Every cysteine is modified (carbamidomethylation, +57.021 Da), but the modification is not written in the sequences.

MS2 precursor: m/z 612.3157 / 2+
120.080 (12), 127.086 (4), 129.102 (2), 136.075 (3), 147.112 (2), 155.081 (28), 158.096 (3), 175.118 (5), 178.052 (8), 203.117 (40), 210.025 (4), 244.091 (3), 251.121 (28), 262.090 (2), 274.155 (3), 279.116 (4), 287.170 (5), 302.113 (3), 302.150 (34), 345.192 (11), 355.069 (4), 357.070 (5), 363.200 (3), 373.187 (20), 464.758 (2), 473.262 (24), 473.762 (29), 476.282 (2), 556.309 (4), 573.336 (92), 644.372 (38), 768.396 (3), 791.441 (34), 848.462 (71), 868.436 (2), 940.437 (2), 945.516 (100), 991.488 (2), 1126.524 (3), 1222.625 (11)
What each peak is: 120.08 immonium F, 127.09 internal PG-CO, 155.08 internal PG, 175.12 y1, 251.12 a2, 279.12 b2, 287.17 y5²⁺, 302.15 internal PGF, 363.20 y3, 373.19 internal PGFA, 473.26 y9²⁺, 476.28 y4, 556.31 y5-NH3, 573.34 y5, 644.37 y6, 791.44 y7, 848.46 y8, 945.52 y9
Proposed sequence: FMPGFAPLTSR (confidence 0.99)
PTMs: none
Molecular formula: C57H86N14O14S
Mass error: -0.0 ppm
Intensity explained: 77%
Cleavages seen: 8 of 10
Neutral mass: 1222.617 Da
Order not shown by the fragments: F1-M2, T9-S10

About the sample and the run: Sample: Mus musculus. Mouse spermatogonial stem cells were differentiated in vitro for 48 h by co-culture with testicular somatic cells, and lysates were used for pull-down with biotinylated histone H3 peptides. Unmodified H3, H3K9me2 and H3S10ph peptide baits (three replicates each) were compared to identify modification-specific binding proteins. Conditions of this sample: strain: EGFP-SSC cell line; material: spermatogonial stem cell lysate; treatment: H3K9me2 peptide bait; time: 48 h differentiation co-culture; extract: biotin-streptavidin peptide pull-down, on-bead digest. Digestion protease: trypsin. The mass spectrometer used for acquisition was Orbitrap Fusion Lumos. These are deconvoluted peaks, so an ion of higher charge, the precursor included, can appear at its 1+ m/z.